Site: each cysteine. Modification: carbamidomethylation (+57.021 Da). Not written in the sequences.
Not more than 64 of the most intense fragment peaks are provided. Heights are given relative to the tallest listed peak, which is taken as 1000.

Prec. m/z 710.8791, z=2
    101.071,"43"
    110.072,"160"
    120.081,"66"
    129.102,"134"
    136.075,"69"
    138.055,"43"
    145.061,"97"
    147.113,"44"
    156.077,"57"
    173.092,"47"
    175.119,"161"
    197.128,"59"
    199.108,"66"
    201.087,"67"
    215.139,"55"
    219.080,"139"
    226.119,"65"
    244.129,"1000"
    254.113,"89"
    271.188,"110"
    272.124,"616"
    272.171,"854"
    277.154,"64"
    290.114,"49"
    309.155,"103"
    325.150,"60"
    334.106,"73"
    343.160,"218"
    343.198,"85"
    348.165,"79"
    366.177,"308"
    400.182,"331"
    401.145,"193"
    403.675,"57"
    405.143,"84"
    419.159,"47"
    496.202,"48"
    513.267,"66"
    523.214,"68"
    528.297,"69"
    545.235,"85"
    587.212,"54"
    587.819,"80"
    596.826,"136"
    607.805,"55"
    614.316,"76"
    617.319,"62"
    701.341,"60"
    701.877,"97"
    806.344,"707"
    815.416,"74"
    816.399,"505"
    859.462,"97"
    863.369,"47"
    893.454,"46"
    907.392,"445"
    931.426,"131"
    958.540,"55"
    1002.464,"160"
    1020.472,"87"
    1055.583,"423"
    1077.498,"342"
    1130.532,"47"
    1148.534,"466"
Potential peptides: {"LDHPVSLQVEAGR": 0.90}
Calculated monoisotopic mass: 1419.7470 Da; Mass error: -2.4 ppm; Explained intensity: 16%; Bonds covered: 5 of 12; Measured neutral mass: 1419.744 Da; Stretches of unproven order: L1-D2, S6-G12
Annotated peaks: 101.07 (imm. Q), 110.07 (imm. H), 175.12 (y1), 348.17 (b3-H2O), 366.18 (b3), 528.30 (y10^2), 587.82 (y11-H2O^2), 596.83 (y11^2), 701.88 (parent-H2O^2), 859.46 (y8), 958.54 (y9), 1055.58 (y10)
Another precursor seems to contribute: EAAM[Oxidation]ADPANFDPR/2 at m/z 710.81, with 201.09 (b2), 272.12 (b3), 272.17 (y2), 419.16 (b4), 816.40 (y7), 931.43 (y8), 1002.46 (y9)

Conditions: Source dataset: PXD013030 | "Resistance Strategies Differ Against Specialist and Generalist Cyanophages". The sample: organism: Synechococcus; treatment: cyanophage infection. Enzymatic digestion was performed using trypsin. These are HCD spectra acquired on Q Exactive.